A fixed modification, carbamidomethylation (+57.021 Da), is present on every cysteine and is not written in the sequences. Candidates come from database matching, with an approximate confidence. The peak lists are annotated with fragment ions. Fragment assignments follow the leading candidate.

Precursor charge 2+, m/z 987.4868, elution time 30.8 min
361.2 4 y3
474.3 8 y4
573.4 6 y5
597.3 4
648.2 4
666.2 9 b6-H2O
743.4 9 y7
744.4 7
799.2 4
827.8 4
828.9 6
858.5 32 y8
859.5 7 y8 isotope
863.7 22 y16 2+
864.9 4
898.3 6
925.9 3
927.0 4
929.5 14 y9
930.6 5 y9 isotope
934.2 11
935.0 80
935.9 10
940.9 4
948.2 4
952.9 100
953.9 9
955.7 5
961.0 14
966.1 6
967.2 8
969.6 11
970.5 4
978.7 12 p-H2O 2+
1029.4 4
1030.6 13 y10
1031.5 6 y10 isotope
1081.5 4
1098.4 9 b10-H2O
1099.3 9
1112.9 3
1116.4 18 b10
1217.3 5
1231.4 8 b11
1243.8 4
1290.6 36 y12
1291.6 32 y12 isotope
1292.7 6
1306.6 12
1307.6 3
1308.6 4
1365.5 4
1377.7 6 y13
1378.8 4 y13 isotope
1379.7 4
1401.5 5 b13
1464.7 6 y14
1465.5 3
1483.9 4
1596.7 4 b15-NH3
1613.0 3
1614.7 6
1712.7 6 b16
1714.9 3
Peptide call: TFNM[+15.9949]SSPYTAN[+0.9840]GIVIVSR
Match confidence: 98%
Elemental formula: C86H136N22O29S
Calculated monoisotopic mass: 1972.9564 Da
Precursor error: +1.3 ppm
Protein: Basic amino acid ABC transporter substrate-binding protein (B2M23_17540, A0AAC9W4E4)
Taxon: Eubacterium limosum
Neutral mass: 1972.959 Da
Order not shown by the fragments: T1-F2, N3-M4, P7-Y8, G12-I13, S17-R18

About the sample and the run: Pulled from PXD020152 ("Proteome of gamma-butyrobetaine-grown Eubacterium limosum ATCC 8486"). The sample derives from Eubacterium limosum. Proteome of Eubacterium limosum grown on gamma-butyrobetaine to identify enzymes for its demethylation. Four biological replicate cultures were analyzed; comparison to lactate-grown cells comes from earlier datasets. Experimental condition: strain: ATCC 8486; genome: CP019962.1; material: cells; treatment: gamma-butyrobetaine as growth substrate; dose: 50 mM; medium: defined anaerobic low salt medium. Digestion of the proteins employed trypsin. For these measurements the instrument was Orbitrap Fusion. Fragment tolerance: 0.5 m/z.